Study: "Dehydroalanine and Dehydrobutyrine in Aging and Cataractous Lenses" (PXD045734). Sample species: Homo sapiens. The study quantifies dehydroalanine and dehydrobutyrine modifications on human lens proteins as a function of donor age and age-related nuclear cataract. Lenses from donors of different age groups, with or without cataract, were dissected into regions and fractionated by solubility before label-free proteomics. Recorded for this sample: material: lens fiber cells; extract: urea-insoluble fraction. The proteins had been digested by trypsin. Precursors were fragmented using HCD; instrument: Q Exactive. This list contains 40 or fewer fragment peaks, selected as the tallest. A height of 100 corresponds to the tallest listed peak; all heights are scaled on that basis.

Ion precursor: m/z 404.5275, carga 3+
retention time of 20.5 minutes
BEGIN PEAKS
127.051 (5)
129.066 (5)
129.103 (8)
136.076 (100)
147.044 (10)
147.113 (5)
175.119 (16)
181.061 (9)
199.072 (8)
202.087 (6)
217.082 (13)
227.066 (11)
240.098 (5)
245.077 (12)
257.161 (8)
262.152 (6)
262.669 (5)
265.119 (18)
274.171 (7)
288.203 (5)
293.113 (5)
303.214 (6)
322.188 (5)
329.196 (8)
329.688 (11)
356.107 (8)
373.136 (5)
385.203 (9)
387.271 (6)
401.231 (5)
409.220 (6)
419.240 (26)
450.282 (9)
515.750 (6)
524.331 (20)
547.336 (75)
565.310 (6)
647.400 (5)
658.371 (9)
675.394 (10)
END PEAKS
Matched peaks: y1 +K at 147.113, y2 +R at 303.214, y3 +F at 450.282, y4 +P at 547.336, y4++ at 274.171, y5 +Q at 675.394, b2 +YE at 293.113, y1-H2O at 129.103, y5-NH3 at 658.371, y5-NH3++ at 329.688, y8-H2O++ at 515.750, a2 at 265.119, int(EN(deam)-CO) at 217.082, int(EN(deam)-H2O) at 227.066, int(EN(deam)) at 245.077, int(N(deam)EQ) at 373.136, int(PFR) at 401.231, Imm-Y at 136.076
Leading candidate: YEN(deam)EQPFRK [95%]
Mods: deamidation on N3; Molecular formula: C54H78N14O18; Theoretical neutral mass: 1210.5619 Da; Precursor error: -1.0 ppm; Explained intensity: 63%; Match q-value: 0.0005; Protein: Phakinin (BFSP2, Q13515); Protein positions: 192-200; Protein's organism: Homo sapiens; Neutral mass: 1210.561 Da; Residues the ladder does not order: Y1-E2, N3-E4